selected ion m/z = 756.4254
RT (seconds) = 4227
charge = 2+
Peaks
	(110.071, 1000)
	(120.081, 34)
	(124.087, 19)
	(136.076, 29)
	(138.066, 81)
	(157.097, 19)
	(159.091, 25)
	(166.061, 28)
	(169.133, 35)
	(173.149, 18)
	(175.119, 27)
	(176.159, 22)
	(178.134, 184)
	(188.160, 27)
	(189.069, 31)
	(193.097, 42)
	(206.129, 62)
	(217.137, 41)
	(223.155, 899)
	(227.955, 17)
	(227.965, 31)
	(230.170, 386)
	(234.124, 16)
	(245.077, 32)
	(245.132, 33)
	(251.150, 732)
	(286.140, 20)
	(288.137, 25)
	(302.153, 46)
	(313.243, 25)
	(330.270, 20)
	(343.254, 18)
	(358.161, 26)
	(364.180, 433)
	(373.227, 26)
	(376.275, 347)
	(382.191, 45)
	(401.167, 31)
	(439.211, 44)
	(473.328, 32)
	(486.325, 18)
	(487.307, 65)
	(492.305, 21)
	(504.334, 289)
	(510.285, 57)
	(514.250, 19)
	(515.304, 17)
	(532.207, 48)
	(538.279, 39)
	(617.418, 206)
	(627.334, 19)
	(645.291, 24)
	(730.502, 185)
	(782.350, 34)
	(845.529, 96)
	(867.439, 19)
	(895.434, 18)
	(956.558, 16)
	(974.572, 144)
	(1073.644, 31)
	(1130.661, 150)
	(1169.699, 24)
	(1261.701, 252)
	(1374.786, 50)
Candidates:
1. HLMGVEDLLQK(tmt): 0.99
Theoretical neutral mass: 1510.8380 Da
Bond coverage: 10 of 10
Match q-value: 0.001
Organism: Drosophila melanogaster
Neutral mass: 1510.836 Da
Stretches of unproven order: none
Peak identities: imm. H at 110.071; internal-GV at 157.097; internal-MG at 189.069; internal-LM-CO at 217.137; a2 at 223.155; whole tag at 230.170; internal-ED at 245.077; internal-LM at 245.132; b2 at 251.150; internal-GVE at 286.140; internal-MGV at 288.137; internal-LMG at 302.153; internal-EDL at 358.161; b3-H2O at 364.180; y1 at 376.275; b3 at 382.191; internal-GVED at 401.167; b4 at 439.211; y2-H2O at 486.325; y2-NH3 at 487.307; y2 at 504.334; a5 at 510.285; b5 at 538.279; y3 at 617.418; y4 at 730.502; b7 at 782.350; y5 at 845.529; a8 at 867.439; b8 at 895.434; y6-H2O at 956.558; y6 at 974.572; y7 at 1073.644; y8 at 1130.661; y9 at 1261.701; y10 at 1374.786

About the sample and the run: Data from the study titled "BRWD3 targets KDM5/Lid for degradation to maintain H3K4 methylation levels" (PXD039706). Sample origin: Drosophila melanogaster. The digest was prepared with trypsin. These are HCD spectra acquired on Orbitrap Fusion.